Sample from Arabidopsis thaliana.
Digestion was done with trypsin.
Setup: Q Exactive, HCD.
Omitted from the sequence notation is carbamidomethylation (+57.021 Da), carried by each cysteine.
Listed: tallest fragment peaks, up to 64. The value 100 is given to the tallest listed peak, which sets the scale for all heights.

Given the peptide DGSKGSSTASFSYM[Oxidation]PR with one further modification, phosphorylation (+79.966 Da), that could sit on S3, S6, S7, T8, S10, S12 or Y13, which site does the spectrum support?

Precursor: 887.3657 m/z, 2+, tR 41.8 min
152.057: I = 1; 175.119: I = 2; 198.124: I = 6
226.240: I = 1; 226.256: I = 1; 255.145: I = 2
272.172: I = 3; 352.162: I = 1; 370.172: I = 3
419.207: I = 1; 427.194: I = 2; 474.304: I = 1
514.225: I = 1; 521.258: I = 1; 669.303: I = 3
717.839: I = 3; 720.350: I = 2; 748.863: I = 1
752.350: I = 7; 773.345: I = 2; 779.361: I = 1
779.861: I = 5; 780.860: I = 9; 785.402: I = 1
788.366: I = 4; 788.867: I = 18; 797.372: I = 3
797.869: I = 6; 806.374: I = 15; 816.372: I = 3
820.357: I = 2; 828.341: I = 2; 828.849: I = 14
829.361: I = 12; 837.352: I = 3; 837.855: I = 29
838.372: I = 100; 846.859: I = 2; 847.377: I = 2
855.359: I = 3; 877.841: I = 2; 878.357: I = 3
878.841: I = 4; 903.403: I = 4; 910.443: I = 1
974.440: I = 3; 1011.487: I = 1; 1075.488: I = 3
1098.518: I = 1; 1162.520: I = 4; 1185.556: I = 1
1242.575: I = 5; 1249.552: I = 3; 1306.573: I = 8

The signal assigned to y13(2+) at 717.839, y11 at 1249.552 and y12 at 1306.573 is compatible with S3 and not with S6. y13(2+) at 717.839, y10 at 1162.520 and y12 at 1306.573 can be explained by S3 but not by S7. ion(s): y13(2+) at 717.839, y10 at 1162.520 and y12 at 1306.573 | fits: S3 | does not fit: T8. Position of the modification: S3. Written out: DGS[Phospho]KGSSTASFSYM[Oxidation]PR.

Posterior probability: 99%
Interpreted peaks: 175.119 y1, 272.172 y2, 419.207 y3, 669.303 y5, 816.372 y6, 903.403 y7, 974.440 y8, 1075.488 y9, 1162.520 y10, 1249.552 y11, 1306.573 y12, 717.839 y13(2+), 255.145 y2-17, 910.443 y8-64, 1011.487 y9-64, 1098.518 y10-64, 1185.556 y11-64, 1242.575 y12-64, 752.350 y14-98(2+), 780.860 y15-98(2+), 370.172 b4-98, 427.194 b5-98, 514.225 b6-98, 773.345 b9-98, 838.372 prec-98(2+), 855.359 prec-64(2+), 878.357 prec-18(2+), 878.841 prec-17(2+)